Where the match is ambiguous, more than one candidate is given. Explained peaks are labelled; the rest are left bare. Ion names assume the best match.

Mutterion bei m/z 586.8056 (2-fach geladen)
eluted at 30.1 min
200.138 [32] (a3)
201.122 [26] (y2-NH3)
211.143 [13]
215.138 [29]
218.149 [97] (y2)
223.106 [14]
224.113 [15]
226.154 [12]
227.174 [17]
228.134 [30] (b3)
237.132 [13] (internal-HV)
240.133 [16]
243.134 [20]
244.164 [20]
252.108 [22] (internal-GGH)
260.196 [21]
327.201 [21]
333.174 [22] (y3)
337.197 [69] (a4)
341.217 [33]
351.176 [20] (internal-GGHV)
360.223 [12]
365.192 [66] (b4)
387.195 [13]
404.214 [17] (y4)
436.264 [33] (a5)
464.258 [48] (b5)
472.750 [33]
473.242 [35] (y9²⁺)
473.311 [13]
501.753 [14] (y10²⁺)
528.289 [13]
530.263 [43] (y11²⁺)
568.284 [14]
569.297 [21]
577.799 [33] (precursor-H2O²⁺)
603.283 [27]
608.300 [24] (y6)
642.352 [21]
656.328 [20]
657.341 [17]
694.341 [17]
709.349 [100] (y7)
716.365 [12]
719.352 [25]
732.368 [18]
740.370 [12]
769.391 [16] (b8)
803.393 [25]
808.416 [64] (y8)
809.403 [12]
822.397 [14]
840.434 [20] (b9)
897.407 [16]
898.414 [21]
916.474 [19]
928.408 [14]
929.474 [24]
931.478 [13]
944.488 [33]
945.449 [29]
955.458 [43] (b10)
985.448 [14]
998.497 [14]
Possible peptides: {"LGGHVTGFADAK": 0.99}
Modified residues: none
Calculated monoisotopic mass: 1171.5986 Da
Error: -1.6 ppm
Share of listed intensity explained: 54%
Cleavages seen: 9 of 11
Order not shown by the fragments: G7-F8, A11-K12

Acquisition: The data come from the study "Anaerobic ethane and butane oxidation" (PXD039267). Cell pellets washed in PBS, lysed in 5% SDS with DTT, alkylated with iodoacetamide, S-Trap digestion; nanoLC-MS/MS on Q Exactive HF-X; searched against closed MAGs in Proteome Discoverer. Experimental condition: organism: enrichment culture dominated by Candidatus Alkanivorans nitratireducens; material: enrichment culture cells; treatment: butane and nitrate; time: Phase 2 (nitrite reduction after nitrate depletion); setting: anaerobic bioreactor. The proteins were cleaved with trypsin. These are HCD spectra.